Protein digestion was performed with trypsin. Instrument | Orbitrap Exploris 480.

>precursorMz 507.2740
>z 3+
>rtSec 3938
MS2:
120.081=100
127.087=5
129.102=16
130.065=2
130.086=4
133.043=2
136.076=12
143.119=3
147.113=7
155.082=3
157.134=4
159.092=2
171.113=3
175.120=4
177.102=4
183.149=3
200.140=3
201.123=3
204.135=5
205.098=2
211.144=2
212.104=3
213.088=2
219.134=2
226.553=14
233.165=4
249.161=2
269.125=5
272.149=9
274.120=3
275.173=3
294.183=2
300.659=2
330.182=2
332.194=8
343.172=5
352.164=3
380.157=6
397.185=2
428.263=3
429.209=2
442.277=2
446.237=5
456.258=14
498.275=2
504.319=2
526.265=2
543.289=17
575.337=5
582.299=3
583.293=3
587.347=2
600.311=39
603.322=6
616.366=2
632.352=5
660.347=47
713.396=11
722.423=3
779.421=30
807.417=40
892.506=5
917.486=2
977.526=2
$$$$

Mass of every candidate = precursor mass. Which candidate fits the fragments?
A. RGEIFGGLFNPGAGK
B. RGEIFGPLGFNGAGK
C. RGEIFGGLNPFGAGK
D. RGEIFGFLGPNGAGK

Choice D, RGEIFGFLGPNGAGK. The number of matched b and y ions is 12 for A, 10 for B, 9 for C and 17 for D.

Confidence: 99%
Ions assigned:
147.113	y1
204.135	y2
275.173	y3
332.194	y4
446.237	y5
543.289	y6
272.149	y6++
600.311	y7
300.659	y7++
713.396	y8
917.486	y10
343.172	b3
456.258	b4
603.322	b5
660.347	b6
807.417	b7
977.526	b9
129.102	y1-H2O
130.086	y1-NH3
429.209	y5-NH3
526.265	y6-NH3
428.263	a4
632.352	a6
779.421	a7
127.087	int(GP-CO)
143.119	int(LG-CO)
155.082	int(GP)
171.113	int(LG)
177.102	int(FG-CO)
205.098	int(FG)
212.104	int(PN)
269.125	int(GPN)
352.164	int(FGF)
397.185	int(PNGAG)
120.081	F immonium